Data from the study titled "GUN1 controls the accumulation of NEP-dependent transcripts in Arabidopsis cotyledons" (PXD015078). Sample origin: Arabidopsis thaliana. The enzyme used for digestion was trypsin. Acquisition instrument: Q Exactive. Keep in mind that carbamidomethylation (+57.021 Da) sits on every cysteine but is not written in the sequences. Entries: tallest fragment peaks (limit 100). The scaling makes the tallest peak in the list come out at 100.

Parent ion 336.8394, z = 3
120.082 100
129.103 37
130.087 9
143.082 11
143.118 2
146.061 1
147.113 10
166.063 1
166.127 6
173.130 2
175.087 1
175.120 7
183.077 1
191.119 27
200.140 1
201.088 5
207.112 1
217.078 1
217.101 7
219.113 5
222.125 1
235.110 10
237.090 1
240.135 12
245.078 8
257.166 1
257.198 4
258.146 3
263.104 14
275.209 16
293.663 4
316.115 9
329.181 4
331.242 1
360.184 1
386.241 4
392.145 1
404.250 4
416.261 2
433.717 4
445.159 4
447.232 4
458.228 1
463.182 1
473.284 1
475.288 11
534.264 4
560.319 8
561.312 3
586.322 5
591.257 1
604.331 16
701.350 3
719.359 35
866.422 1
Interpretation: AAFDEAEKK
Confidence: confident
Calculated mass: 1007.4924 Da | Precursor mass error: +4.0 ppm | Matched intensity: 87% | Bonds covered: 7 of 8
Peak assignments: 120.082 = imm. F, 129.103 = y1-H2O, 719.359 = y6, 191.119 = AF-CO internal, 275.209 = y2, 604.331 = y5, 263.104 = FD internal, 240.135 = EK-H2O internal, 143.082 = b2, 475.288 = y4, 235.110 = FD-CO internal, 147.113 = y1, 130.087 = y1-NH3, 316.115 = DEA internal, 245.078 = DE internal, 201.088 = EA internal, 586.322 = y5-H2O, 219.113 = AF internal, 257.198 = y2-H2O, 386.241 = y3-H2O, 445.159 = DEAE internal, 404.250 = y3, 433.717 = y7^2, 329.181 = AEK internal, 293.663 = y5-H2O^2, 258.146 = EK internal, 701.350 = y6-H2O, 360.184 = y6^2, 392.145 = FDE internal, 866.422 = y7, 458.228 = EAEK internal, 463.182 = AFDE internal, 183.077 = EA-H2O internal